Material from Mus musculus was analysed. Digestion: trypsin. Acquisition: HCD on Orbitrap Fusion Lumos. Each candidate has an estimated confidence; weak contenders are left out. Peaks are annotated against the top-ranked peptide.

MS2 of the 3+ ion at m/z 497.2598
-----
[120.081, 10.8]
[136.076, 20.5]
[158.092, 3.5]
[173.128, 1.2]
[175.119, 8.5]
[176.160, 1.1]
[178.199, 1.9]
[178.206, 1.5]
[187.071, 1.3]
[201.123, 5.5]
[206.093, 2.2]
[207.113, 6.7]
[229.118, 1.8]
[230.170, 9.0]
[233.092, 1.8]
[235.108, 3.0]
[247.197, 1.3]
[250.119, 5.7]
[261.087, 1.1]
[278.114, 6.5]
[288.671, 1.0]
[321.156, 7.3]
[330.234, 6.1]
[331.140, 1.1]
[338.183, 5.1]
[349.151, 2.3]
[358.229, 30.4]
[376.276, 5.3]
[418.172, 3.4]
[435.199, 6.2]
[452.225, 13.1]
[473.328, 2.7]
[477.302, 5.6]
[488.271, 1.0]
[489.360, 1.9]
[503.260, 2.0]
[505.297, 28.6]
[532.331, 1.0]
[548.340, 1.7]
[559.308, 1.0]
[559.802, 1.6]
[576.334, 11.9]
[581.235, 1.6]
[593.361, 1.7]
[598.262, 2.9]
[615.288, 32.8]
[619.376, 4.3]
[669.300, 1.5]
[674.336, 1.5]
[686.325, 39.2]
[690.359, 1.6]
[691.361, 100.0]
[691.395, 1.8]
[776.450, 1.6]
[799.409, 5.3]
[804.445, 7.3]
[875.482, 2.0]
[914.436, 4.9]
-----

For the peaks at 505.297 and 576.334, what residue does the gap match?
Gap of 71.037 observed, consistent with residue mass 71.037 for alanine (A).

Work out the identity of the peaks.
m/z 120.081: F immonium
m/z 136.076: Y immonium
m/z 158.092: y1-NH3
m/z 175.119: y1
m/z 187.071: int AD
m/z 201.123: int DI-CO
m/z 207.113: int AY-CO
m/z 229.118: int DI
m/z 230.170: intact tag
m/z 235.108: int AY
m/z 250.119: int YN-CO
m/z 278.114: int YN
m/z 321.156: y2-NH3
m/z 330.234: a1
m/z 338.183: y2
m/z 349.151: int AYN
m/z 358.229: b1
m/z 435.199: y3-NH3
m/z 452.225: y3
m/z 477.302: a2
m/z 488.271: b2-NH3
m/z 505.297: b2
m/z 548.340: a3
m/z 559.308: b3-NH3
m/z 576.334: b3
m/z 598.262: y4-NH3
m/z 615.288: y4
m/z 669.300: y5-NH3
m/z 674.336: b4-NH3
m/z 686.325: y5
m/z 691.361: b4
m/z 776.450: a5
m/z 799.409: y6
m/z 804.445: b5
m/z 875.482: b6
m/z 914.436: y7

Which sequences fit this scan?
(+229.16)-QFADIAYNYR
P(correct): 0.99

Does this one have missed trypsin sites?
No.

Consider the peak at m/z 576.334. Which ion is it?
The peak at m/z 576.334 is b3: the first 3 residues (QFA), charge 1+.